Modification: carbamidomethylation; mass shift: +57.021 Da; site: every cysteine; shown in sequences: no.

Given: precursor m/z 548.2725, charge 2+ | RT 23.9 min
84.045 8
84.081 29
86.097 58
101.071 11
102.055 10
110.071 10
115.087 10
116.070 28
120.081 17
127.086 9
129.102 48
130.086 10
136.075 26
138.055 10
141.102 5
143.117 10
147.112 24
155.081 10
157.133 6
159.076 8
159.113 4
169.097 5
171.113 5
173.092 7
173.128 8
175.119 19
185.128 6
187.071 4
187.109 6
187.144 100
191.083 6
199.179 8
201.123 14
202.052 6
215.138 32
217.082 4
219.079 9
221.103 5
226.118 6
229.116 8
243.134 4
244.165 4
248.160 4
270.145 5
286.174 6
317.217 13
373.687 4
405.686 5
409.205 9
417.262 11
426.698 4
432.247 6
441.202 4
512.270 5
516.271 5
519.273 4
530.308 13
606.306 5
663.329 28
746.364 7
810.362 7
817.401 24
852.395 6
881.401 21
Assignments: 147.112: y1+; 317.217: y3+; 432.247: y4+; 519.273: y5+; 606.306: y6+; 663.329: y7+; 810.362: y8+; 405.686: y8++; 881.401: y9+; 441.202: y9++; 215.138: b2+; 286.174: b3+; 129.102: y1-H2O+; 130.086: y1-NH3+; 746.364: y8-CH4SO+; 373.687: y8-CH4SO++; 817.401: y9-CH4SO+; 409.205: y9-CH4SO++; 187.144: a2+; 516.271: parent-CH4SO++; 84.081: Imm-K-NH3; 86.097: Imm-L/I
Proposed peptides: {"TIAM(ox)GSSDGLK": "99%"}
Formula: C44H78N12O18S
Precursor error: +2.4 ppm
Matched intensity: 55%
Bonds covered: 8 of 10
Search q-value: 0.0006
Neutral mass: 1094.530 Da

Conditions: Protease for the digest: trypsin. Recorded with HCD fragmentation (instrument: Q Exactive Plus).